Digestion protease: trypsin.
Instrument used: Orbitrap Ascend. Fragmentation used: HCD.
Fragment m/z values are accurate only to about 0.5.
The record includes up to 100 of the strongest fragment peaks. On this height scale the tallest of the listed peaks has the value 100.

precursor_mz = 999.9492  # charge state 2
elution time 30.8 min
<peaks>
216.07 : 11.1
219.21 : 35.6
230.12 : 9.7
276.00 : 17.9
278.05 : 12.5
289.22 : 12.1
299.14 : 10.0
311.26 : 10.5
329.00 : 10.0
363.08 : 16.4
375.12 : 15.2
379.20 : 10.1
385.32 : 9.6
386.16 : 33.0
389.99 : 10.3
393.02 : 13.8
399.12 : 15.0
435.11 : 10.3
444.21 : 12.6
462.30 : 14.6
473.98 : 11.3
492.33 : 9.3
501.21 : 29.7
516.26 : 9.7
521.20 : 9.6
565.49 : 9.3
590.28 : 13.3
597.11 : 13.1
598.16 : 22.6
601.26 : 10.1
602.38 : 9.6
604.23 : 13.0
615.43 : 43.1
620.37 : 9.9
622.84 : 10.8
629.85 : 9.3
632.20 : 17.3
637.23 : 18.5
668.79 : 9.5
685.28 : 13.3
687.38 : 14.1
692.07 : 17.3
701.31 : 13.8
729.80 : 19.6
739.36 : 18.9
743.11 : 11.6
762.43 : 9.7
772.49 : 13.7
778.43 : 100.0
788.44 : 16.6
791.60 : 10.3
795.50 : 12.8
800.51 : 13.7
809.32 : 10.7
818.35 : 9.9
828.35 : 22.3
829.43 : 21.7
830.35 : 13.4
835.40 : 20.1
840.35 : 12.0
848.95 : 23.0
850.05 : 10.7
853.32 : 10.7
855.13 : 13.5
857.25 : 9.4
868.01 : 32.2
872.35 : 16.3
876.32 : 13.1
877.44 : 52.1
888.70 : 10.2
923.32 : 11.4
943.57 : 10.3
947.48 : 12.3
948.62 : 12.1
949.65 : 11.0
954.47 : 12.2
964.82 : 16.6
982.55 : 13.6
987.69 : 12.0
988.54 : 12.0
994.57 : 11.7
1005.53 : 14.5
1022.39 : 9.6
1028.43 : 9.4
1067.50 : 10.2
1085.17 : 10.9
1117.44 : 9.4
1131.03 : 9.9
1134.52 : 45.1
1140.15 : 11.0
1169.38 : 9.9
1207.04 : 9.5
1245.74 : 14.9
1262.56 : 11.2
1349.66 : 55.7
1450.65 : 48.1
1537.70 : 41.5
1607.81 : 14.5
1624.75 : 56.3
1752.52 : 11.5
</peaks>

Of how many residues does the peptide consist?
A total of 17 residues.

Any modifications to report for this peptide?
Yes, the peptide carries carbamidomethylation on C15 and a heavy SILAC label on K17.

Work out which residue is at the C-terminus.
K = lysine.

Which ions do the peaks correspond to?
* 386.16 = y3
* 501.21 = y4
* 615.43 = y5
* 778.43 = y6
* 877.44 = y7
* 1005.53 = y8
* 1134.52 = y9
* 1262.56 = y10
* 1349.66 = y11
* 1450.65 = y12
* 1537.70 = y13
* 1624.75 = y14
* 375.12 = b3
* 462.30 = b4
* 994.57 = b9
* 868.01 = y15-H2O 2+
* 444.21 = b4-H2O
* 219.21 = a2

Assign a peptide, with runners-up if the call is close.
VFQSSTSQEQVYNDC[Carbamidomethyl]AK[Label:13C(6)15N(2)] [99%]

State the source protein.
Kinesin-1 heavy chain (KIF5B, P33176), residues 51 to 67.

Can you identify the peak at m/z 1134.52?
The ion y9 gives the peak at m/z 1134.52; it corresponds to the last 9 residues (EQVYNDCAK), charge 1+.

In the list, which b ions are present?
b3, b4 and b9.

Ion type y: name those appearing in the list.
y3, y4, y5, y6, y7, y8, y9, y10, y11, y12, y13 and y14.